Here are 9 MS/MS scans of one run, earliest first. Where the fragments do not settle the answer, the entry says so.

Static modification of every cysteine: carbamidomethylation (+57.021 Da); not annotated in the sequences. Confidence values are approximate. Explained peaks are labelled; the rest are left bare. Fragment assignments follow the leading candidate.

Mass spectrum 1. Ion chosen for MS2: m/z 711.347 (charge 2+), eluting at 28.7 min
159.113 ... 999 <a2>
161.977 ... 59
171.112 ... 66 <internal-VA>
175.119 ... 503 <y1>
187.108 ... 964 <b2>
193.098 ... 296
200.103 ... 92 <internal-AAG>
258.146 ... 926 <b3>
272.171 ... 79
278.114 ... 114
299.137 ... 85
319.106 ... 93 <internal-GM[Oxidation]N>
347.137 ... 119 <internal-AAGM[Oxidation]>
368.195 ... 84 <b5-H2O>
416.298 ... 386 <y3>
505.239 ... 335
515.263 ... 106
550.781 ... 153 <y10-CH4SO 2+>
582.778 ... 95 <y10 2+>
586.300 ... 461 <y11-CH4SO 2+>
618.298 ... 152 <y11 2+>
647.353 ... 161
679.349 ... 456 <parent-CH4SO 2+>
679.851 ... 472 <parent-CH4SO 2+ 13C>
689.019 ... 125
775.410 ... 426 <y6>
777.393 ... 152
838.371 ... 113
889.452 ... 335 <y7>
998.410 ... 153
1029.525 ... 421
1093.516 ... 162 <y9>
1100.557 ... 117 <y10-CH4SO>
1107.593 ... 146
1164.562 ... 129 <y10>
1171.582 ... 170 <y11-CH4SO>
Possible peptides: {"SVAAGM[Oxidation]NPM[Oxidation]DLKR": "low, 60%", "SVAAGM[Oxidation]NP[Oxidation]MDLKR": "very low, 10%", "another sequence or form": "very low, 30%"}
The fragments leave the site open.

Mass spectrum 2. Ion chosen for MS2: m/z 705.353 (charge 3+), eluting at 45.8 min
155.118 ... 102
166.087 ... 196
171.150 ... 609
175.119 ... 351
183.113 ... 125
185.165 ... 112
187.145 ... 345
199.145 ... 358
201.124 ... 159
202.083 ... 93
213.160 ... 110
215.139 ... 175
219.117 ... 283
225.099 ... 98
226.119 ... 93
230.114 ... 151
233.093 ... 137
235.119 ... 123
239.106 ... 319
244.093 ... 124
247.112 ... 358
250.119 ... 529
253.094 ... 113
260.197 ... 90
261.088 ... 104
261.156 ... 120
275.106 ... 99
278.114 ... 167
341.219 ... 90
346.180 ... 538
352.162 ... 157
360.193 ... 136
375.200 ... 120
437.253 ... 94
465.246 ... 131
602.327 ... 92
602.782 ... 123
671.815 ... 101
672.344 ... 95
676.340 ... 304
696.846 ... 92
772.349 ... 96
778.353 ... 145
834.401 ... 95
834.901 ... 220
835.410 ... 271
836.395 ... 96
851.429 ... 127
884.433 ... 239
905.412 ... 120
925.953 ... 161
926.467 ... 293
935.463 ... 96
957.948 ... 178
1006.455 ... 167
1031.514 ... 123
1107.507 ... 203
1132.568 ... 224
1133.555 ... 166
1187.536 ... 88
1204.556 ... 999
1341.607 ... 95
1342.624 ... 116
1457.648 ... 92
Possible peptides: none found

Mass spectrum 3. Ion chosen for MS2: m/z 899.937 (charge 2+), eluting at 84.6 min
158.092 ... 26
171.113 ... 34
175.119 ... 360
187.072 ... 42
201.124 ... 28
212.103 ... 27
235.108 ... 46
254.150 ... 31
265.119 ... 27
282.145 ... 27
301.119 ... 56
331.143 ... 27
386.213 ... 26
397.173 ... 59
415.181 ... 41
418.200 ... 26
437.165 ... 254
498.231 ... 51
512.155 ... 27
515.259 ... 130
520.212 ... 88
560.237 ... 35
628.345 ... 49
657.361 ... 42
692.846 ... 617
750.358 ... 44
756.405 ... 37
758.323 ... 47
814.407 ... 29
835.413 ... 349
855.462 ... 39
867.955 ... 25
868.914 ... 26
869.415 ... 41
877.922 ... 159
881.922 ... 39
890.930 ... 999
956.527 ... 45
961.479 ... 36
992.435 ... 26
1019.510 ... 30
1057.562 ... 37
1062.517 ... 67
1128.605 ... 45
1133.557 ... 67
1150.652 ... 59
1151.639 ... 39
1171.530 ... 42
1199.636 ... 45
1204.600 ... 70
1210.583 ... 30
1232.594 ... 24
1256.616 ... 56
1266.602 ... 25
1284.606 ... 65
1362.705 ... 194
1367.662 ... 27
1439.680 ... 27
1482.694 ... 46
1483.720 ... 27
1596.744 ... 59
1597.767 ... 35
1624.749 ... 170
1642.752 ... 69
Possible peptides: none found

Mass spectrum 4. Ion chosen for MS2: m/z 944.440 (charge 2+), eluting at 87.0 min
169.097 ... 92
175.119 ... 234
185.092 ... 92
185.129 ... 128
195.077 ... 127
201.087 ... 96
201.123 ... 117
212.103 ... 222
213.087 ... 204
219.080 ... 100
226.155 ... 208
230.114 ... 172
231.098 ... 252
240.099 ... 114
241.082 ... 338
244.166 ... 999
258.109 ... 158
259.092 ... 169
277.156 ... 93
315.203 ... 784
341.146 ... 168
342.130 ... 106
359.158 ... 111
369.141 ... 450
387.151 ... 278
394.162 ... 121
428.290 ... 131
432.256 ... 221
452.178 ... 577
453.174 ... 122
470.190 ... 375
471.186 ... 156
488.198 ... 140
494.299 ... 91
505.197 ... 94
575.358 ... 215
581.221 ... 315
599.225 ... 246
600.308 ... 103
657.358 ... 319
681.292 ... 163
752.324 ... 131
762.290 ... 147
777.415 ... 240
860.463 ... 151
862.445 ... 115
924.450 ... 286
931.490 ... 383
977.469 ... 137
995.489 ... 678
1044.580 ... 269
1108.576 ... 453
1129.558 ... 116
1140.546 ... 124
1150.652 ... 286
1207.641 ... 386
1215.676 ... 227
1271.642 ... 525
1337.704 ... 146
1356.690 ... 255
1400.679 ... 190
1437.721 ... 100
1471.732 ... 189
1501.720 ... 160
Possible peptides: unassigned

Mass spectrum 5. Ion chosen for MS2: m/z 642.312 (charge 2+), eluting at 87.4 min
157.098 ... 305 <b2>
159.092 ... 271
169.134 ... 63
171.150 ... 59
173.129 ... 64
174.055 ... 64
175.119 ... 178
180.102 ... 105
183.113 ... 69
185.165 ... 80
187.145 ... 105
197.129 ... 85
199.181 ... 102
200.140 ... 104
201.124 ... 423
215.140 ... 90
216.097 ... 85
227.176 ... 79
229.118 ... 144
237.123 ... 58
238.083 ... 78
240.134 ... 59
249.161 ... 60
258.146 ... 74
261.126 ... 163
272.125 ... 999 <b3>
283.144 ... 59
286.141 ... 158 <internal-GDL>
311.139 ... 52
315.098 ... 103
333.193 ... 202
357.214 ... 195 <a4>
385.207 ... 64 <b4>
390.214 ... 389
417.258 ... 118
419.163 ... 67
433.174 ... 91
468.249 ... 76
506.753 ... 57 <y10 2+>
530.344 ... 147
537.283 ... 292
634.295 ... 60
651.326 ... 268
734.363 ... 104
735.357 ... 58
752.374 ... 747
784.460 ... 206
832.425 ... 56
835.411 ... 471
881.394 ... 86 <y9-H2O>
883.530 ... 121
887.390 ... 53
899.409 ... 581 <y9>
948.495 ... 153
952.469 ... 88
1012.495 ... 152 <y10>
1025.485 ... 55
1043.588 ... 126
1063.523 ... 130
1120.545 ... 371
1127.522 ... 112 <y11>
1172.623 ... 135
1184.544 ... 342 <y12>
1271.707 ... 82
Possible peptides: {"VGDLSSAIM[Dioxidation]GSSK": "very low, 35%", "another sequence or form": "medium, 65%"}

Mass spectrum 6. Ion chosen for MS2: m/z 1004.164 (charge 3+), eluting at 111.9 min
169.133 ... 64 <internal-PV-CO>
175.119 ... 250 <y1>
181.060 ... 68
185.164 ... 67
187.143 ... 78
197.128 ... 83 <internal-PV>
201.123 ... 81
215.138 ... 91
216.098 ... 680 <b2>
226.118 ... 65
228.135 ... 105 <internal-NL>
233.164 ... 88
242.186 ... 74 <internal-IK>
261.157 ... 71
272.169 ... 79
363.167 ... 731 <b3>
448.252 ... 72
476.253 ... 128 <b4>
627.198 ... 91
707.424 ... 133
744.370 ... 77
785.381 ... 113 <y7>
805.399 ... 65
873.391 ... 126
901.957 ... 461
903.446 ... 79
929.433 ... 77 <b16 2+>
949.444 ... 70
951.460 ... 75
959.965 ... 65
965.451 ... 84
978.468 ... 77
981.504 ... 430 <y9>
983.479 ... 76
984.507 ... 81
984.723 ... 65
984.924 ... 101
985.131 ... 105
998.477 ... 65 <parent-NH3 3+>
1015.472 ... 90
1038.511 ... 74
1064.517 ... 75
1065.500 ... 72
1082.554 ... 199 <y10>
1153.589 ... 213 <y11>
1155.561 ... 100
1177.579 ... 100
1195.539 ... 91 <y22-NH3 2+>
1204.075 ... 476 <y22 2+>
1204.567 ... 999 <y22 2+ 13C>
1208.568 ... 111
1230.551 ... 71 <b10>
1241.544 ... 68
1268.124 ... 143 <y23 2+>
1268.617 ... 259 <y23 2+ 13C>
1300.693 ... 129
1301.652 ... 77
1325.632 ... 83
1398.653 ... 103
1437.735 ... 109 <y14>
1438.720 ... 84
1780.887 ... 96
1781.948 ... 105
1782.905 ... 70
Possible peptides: {"SQFIKPYNDDPFVGNLATPVSTSSFTR plus a sodium ion in place of a proton (+21.982 Da), site not determined": "low, 40%", "another sequence or form": "low, 60%"}

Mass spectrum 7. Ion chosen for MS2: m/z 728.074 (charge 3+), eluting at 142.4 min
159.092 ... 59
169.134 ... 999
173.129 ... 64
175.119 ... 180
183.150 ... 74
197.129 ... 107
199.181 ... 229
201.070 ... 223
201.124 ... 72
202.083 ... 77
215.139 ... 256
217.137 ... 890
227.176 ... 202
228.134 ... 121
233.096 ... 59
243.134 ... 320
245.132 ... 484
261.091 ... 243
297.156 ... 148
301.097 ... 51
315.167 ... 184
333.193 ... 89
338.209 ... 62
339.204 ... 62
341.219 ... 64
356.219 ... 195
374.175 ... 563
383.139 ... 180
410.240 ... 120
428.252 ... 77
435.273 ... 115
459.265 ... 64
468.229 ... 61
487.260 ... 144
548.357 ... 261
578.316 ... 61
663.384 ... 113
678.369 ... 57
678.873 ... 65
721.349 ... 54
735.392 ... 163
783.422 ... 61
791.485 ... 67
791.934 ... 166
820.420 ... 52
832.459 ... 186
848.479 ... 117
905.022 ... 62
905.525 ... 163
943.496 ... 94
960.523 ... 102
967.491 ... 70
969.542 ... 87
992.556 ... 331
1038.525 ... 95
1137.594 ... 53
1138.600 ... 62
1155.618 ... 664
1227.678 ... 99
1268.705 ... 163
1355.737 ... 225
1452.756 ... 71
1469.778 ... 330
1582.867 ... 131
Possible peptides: unidentified

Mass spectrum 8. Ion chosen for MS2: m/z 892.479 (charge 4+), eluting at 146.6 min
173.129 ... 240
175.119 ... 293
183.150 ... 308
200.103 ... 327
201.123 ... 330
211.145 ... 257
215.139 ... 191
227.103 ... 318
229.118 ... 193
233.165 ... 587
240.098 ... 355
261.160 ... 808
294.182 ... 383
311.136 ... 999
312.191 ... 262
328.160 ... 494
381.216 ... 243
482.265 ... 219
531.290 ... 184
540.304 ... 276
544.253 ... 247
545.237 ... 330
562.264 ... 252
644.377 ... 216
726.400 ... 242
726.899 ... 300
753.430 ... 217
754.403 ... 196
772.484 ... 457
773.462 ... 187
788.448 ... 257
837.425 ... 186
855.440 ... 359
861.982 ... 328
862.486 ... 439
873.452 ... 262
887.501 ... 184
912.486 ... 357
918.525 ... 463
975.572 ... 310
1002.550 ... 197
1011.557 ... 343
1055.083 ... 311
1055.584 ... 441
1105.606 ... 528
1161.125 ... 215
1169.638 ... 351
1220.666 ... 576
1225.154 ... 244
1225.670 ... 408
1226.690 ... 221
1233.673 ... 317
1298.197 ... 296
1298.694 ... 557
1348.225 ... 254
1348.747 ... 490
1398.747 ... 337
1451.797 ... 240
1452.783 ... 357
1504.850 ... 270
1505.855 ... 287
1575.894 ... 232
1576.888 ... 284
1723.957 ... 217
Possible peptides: no reliable match

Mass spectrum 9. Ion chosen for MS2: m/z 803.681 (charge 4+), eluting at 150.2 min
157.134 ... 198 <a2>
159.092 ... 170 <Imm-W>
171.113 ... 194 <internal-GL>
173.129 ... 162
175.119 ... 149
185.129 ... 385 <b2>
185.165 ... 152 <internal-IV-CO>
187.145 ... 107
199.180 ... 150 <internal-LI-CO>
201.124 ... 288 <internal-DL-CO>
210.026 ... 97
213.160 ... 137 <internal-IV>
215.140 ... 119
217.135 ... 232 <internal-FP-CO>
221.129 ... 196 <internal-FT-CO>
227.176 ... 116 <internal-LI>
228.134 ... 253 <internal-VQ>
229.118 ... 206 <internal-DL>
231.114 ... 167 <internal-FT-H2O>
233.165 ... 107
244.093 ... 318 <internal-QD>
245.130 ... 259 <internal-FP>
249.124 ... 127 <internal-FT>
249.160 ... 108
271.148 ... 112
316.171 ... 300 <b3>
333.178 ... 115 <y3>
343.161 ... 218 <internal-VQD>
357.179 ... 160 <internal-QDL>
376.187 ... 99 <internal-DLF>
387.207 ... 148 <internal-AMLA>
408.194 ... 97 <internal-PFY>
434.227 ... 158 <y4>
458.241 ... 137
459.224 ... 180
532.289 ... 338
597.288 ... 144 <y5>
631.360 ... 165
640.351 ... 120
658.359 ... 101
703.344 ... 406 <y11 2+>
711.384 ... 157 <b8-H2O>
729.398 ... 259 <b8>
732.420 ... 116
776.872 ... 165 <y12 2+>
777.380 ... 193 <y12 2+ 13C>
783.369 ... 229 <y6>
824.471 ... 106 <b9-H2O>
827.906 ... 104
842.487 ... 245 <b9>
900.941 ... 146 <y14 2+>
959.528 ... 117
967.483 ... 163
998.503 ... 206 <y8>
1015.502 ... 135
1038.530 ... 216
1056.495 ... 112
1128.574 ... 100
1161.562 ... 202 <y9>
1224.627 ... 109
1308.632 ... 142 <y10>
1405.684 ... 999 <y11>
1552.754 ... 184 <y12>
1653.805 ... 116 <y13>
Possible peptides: {"IAMLAATGLIVQDLFTFPFYSKWYTGEK as its M+1 isotope": "high, 98%"}
PTMs: none
Order not fixed by the main ion series: I1-A2, L4-G8, I10-L14, S21-K22, G26-K28

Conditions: Cleavage enzyme: trypsin. Measured on Q Exactive.